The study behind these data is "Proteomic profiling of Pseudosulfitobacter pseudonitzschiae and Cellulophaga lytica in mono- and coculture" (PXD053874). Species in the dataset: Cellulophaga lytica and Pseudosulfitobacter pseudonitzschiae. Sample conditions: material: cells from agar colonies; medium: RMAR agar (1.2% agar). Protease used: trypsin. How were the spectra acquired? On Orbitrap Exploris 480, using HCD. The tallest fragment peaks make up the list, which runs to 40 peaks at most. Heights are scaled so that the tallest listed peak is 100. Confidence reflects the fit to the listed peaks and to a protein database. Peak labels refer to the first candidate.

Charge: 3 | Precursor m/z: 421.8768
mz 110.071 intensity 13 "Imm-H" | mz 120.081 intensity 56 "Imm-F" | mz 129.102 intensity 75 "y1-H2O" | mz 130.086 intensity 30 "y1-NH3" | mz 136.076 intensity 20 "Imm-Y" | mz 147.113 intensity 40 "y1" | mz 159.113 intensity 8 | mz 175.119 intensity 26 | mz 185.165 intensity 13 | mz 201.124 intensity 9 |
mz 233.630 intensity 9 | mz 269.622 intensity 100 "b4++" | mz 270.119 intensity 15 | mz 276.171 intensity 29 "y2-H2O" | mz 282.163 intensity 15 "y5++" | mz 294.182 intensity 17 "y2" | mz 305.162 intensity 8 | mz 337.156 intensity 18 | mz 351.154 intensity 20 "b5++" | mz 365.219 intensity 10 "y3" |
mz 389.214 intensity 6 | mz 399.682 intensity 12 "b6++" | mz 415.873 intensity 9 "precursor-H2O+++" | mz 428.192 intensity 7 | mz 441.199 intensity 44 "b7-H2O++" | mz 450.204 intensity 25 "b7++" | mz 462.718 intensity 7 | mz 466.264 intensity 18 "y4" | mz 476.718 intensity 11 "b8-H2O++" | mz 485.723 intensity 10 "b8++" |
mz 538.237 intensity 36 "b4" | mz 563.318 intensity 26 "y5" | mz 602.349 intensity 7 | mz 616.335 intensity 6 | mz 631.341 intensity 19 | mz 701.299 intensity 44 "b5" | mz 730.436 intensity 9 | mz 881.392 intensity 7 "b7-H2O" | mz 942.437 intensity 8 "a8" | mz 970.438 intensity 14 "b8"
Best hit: HREDYPTAFK
Confidence: 99%
Modified residues: none
Error: +3.3 ppm
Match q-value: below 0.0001
Stretches of unproven order: H1-D4